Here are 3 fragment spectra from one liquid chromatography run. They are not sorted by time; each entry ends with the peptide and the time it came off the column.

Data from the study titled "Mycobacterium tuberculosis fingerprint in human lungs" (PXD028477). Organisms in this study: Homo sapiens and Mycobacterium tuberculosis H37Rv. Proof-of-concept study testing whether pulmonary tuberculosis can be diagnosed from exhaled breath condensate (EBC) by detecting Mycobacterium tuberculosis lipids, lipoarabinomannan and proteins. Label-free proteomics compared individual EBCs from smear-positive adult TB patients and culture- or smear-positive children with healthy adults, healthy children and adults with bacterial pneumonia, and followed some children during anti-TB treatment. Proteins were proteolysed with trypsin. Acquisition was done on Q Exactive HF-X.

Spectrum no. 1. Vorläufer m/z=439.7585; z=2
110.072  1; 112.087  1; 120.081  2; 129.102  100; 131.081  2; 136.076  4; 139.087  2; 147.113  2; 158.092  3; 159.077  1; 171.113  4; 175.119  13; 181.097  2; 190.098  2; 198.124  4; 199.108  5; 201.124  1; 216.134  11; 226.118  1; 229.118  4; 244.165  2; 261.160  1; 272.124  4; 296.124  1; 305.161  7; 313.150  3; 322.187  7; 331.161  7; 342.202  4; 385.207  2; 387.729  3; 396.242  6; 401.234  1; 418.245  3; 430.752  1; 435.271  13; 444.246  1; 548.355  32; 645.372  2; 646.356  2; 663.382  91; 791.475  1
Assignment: SKDLLFR, probability 0.99
Interpreted peaks:
  175.119 y1 +R
  322.187 y2 +F
  435.271 y3 +L
  548.355 y4 +L
  663.382 y5 +D
  791.475 y6 +K
  396.242 y6^2
  216.134 b2 +SK
  331.161 b3 +D
  444.246 b4 +L
  158.092 y1-NH3
  305.161 y2-NH3
  418.245 y3-NH3
  645.372 y5-H2O
  646.356 y5-NH3
  387.729 y6-NH3^2
  198.124 b2-H2O
  199.108 b2-NH3
  313.150 b3-H2O
  430.752 parent-H2O^2
  201.124 internal-DL-CO
  229.118 internal-DL
  261.160 internal-LF
  342.202 internal-DLL
  112.087 imm. R-NH3
  120.081 imm. F
Retention time: 23.0 min

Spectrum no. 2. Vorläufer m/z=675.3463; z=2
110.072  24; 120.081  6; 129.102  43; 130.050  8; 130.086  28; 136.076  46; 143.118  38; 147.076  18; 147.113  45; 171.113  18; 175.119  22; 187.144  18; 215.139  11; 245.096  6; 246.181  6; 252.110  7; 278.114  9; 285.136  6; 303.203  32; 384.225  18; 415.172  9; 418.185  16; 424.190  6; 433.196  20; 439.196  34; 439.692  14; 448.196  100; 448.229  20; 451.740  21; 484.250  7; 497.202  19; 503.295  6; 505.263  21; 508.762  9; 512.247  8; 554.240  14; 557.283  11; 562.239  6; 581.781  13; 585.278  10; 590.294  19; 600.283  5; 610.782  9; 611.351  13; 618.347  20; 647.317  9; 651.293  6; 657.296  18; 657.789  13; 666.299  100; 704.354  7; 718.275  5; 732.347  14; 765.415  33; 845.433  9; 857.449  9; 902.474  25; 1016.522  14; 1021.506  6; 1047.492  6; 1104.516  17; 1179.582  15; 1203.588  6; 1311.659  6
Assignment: AVYNHFISDGVK, probability 0.99
Interpreted peaks:
  147.113 y1 +K
  246.181 y2 +V
  303.203 y3 +G
  505.263 y5 +SD
  618.347 y6 +I
  765.415 y7 +F
  902.474 y8 +H
  451.740 y8^2
  1016.522 y9 +N
  508.762 y9^2
  1179.582 y10 +Y
  590.294 y10^2
  171.113 b2 +AV
  585.278 b5 +YNH
  732.347 b6 +F
  845.433 b7 +I
  1047.492 b9 +SD
  1104.516 b10 +G
  1203.588 b11 +V
  129.102 y1-H2O
  130.086 y1-NH3
  581.781 y10-NH3^2
  143.118 a2
  557.283 a5
  704.354 a6
  252.110 internal-NH
  278.114 internal-YN
  285.136 internal-HF
  415.172 internal-YNH
  562.239 internal-YNHF
  110.072 imm. H
  120.081 imm. F
  136.076 imm. Y
Retention time: 27.7 min

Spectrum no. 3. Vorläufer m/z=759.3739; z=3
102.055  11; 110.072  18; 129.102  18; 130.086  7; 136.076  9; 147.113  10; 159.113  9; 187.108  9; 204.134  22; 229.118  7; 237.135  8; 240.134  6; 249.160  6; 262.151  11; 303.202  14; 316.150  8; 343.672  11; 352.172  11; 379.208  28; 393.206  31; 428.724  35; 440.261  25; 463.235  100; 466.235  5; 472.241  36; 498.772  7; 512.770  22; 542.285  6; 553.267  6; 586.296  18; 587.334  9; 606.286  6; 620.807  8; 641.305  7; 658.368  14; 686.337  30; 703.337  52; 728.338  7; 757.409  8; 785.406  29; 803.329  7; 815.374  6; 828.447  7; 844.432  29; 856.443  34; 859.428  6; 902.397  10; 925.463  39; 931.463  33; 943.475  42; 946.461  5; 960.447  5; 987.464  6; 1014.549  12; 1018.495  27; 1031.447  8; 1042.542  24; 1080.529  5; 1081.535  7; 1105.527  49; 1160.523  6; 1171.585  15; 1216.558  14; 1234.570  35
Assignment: RHTFSGVASVESSSGEAFHVGK, probability 0.99
Interpreted peaks:
  147.113 y1 +K
  204.134 y2 +G
  303.202 y3 +V
  440.261 y4 +H
  587.334 y5 +F
  658.368 y6 +A
  844.432 y8 +GE
  931.463 y9 +S
  466.235 y9^2
  1018.495 y10 +S
  1105.527 y11 +S
  553.267 y11^2
  1234.570 y12 +E
  542.285 b4
  686.337 b6 +SG
  343.672 b6^2
  785.406 b7 +V
  393.206 b7^2
  856.443 b8 +A
  428.724 b8^2
  943.475 b9 +S
  472.241 b9^2
  1042.542 b10 +V
  1171.585 b11 +E
  586.296 b11^2
  987.464 b19^2
  129.102 y1-H2O
  130.086 y1-NH3
  187.108 y2-NH3
  1216.558 y12-H2O
  925.463 b9-H2O
  463.235 b9-H2O^2
  512.770 b10-H2O^2
  620.807 b12-H2O^2
  757.409 a7
  828.447 a8
  1014.549 a10
  229.118 internal-VE
  237.135 internal-HV
  316.150 internal-SVE
  102.055 imm. E
  110.072 imm. H
Retention time: 26.0 min